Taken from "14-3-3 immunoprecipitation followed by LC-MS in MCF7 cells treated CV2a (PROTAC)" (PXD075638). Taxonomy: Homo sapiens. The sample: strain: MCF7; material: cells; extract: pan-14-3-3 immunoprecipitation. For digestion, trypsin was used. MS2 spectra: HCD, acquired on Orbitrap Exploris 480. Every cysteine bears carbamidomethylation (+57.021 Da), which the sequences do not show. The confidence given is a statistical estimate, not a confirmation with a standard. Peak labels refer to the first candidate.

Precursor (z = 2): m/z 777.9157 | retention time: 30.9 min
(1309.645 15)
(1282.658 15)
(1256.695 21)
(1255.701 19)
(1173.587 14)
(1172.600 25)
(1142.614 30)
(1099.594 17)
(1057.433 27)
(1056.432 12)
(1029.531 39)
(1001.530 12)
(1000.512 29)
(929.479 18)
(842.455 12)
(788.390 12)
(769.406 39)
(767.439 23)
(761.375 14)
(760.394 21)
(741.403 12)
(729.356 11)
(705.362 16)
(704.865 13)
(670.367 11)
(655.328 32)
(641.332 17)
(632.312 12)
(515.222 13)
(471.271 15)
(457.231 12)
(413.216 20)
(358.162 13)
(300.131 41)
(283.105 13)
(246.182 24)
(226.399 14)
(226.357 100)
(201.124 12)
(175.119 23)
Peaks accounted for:
300.131: b3
769.406: parent-NH3++
1029.531: y8
655.328: b11++
1142.614: y9
1172.600: b10
246.182: y2
767.439: y6
1256.695: y10 isotope
413.216: b4
1255.701: y10
705.362: b12++ isotope
1309.645: b11
704.865: b12++
283.105: b3-NH3
788.390: b7
Best candidate: NGQLLFDRPMHVK - near certain, 99%
Formula: C69H111N21O18S
Monoisotopic mass: 1553.8137 Da
Backbone bonds with an ion: 7 of 12
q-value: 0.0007
Source protein: Heterogeneous nuclear ribonucleoprotein M (HNRNPM, P52272)
Protein positions: 265-277
Protein's organism: Homo sapiens
Neutral mass: 1553.817 Da
Termini: one end was not made by the enzyme